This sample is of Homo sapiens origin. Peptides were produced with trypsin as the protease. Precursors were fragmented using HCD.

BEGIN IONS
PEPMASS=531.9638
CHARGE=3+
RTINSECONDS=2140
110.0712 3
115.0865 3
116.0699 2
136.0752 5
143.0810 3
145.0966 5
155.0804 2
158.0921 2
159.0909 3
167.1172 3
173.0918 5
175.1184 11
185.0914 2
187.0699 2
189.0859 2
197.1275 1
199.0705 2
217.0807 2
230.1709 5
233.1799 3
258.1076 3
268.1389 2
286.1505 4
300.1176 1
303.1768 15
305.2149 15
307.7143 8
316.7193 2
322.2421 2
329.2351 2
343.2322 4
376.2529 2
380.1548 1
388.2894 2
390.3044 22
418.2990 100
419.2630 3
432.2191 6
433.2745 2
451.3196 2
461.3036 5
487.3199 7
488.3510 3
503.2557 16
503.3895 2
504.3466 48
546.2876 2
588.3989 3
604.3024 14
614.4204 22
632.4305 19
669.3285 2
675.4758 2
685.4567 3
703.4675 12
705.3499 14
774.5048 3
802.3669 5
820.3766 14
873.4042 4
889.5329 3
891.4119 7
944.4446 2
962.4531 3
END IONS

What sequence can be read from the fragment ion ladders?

For precursor m/z 531.9638 and charge 3+: neutral mass 1592.870 Da.

y series, C-terminal end first, starting from the mass of water plus a proton (19.018):
y1 175.1184: +156.1006 = R
y2 303.1768: +128.0584 = Q
y3 432.2191: +129.0423 = E
y4 503.2557: +71.0366 = A
y5 604.3024: +101.0467 = T
y6 705.3499: +101.0475 = T
y7 820.3766: +115.0267 = D
y8 891.4119: +71.0353 = A
y9 962.4531: +71.0412 = A
Final y -> MH+: 631.42 = an unread stretch

Reading the b ions from the N-terminus, with a proton (1.007) as the start:
b1 418.2990: +417.2917 = L/I with the terminal +304.21
b3 632.4305: +214.1315 = a gap that could be L/I + T
b4 703.4675: +71.0370 = A
b5 774.5048: +71.0373 = A
b6 889.5329: +115.0281 = D

Partial sequence: (+304.21)-L{214.1315}AADTTAEQR. L = Leu or Ile.

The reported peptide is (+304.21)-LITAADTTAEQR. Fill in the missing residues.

The gap of 214.1315 is IT, calculated 214.132.
Its calculated mass is 1592.869 Da, and the precursor gives 1592.870.

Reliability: confident, 99%
Peak annotations: 115.0865 -> int. AA-CO; 143.0810 -> int. AA; 145.0966 -> int. TA-CO; 155.0804 -> int. TA-H2O; 158.0921 -> y_1-NH3+; 173.0918 -> int. TA; 175.1184 -> y_1+; 187.0699 -> int. AD; 189.0859 -> int. DT-CO; 199.0705 -> int. DT-H2O; 217.0807 -> int. DT; 258.1076 -> int. EQ; 286.1505 -> y_2-NH3+; 303.1768 -> y_2+; 305.2149 -> cleaved tag; 390.3044 -> a_1+; 418.2990 -> b_1+; 432.2191 -> y_3+; 503.2557 -> y_4+; 503.3895 -> a_2+; 604.3024 -> y_5+; 614.4204 -> b_3-H2O+; 632.4305 -> b_3+; 685.4567 -> b_4-H2O+; 703.4675 -> b_4+; 705.3499 -> y_6+; 774.5048 -> b_5+; 802.3669 -> y_7-H2O+; 820.3766 -> y_7+; 873.4042 -> y_8-H2O+; 889.5329 -> b_6+; 891.4119 -> y_8+; 944.4446 -> y_9-H2O+; 962.4531 -> y_9+